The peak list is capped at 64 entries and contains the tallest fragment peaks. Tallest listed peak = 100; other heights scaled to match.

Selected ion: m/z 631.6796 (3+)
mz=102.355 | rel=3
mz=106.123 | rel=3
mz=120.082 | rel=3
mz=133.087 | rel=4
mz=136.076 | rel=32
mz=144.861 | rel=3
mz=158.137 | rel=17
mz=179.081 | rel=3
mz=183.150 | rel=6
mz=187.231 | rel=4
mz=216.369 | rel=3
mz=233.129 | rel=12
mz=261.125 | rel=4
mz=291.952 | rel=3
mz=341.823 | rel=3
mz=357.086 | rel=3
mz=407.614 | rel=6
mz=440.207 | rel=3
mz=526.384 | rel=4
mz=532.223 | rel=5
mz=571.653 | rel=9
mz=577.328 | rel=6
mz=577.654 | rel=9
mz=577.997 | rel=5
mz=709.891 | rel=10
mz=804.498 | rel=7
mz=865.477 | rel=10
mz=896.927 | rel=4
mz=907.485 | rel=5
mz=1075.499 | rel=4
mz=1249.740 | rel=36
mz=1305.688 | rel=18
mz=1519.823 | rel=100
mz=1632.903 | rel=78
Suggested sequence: YPLTISQLQIEEFRR
Confidence: fairly confident
Precursor mass error: +0.7 ppm | Intensity explained: 64% | Cleavages seen: 5 of 14 | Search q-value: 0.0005 | Protein match: Carbonic anhydrase-related protein (CA8, P35219) | Precursor neutral mass: 1892.017 Da
Annotation:
  120.082 imm(F)
  136.076 imm(Y)
  233.129 a2
  261.125 b2
  577.328 y14+++
  709.891 y11++
  865.477 y14++
  1305.688 y10
  1519.823 y12
  1632.903 y13

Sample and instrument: The sample comes from Homo sapiens. The sample: strain: HEK293; material: nuclear extract; extract: biotinylated RNA oligonucleotide pull-down. Proteins were cut into peptides with trypsin. Data were collected on Q Exactive. Fragment peaks have been charge-reduced to 1+ wherever their charge could be determined.